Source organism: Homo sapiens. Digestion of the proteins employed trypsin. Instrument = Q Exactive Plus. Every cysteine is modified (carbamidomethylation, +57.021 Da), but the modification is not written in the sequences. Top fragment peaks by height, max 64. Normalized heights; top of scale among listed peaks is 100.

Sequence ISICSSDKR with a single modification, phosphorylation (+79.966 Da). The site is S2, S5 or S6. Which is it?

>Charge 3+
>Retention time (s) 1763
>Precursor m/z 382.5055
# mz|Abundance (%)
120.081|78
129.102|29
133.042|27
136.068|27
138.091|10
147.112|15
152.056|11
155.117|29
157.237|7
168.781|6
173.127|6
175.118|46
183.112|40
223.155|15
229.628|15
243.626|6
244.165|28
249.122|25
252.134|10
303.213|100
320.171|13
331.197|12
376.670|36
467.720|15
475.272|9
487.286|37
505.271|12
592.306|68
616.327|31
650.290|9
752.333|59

IS[Phospho]ICSSDKR, modified at S2. The assignment to S2 agrees with y6 2+ at 376.670, y5 at 592.306 and y6 at 752.333, while the assignment to S5 does not. Ion evidence (y6 2+ at 376.670, y5 at 592.306 and y6 at 752.333) fits S2, not S6.

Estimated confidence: near certain
Identified fragments: y1 (175.118); y2 (303.213); y4 (505.271); y5 (592.306); y6 (752.333); y6 2+ (376.670); y8-H3PO4 2+ (467.720); b2-H3PO4 (183.112); imm C(cam) (133.042)